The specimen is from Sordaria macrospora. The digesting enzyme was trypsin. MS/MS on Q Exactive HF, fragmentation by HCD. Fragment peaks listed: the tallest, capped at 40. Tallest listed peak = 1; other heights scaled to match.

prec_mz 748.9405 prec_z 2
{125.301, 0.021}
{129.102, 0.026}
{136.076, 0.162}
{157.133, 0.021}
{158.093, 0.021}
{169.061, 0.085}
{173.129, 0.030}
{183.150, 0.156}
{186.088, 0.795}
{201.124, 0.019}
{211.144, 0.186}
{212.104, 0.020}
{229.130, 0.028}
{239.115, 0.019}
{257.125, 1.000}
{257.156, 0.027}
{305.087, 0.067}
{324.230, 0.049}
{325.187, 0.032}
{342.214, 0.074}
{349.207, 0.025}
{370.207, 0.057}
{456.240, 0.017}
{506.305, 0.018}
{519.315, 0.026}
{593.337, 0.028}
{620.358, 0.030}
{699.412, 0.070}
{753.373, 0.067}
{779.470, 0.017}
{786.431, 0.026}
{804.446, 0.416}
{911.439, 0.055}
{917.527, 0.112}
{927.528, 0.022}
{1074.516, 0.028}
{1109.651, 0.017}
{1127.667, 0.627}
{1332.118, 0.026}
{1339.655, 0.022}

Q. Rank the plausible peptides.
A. ANAIPILPSTGLTTK
Conf.: firm, 99%

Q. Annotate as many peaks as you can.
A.
  129.102 y1-H2O
  158.093 a2
  169.061 b2-NH3
  183.150 int. IP-CO
  186.088 b2
  211.144 int. IP
  229.130 a3
  239.115 b3-H2O
  257.125 b3
  324.230 int. IPI
  342.214 a4
  349.207 y3
  370.207 b4
  519.315 y5
  620.358 y6
  786.431 y8-H2O
  804.446 y8
  917.527 y9
  1109.651 y11-H2O
  1127.667 y11

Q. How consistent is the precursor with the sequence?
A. A theoretical m/z of 748.9378 puts the error at +3.6 ppm.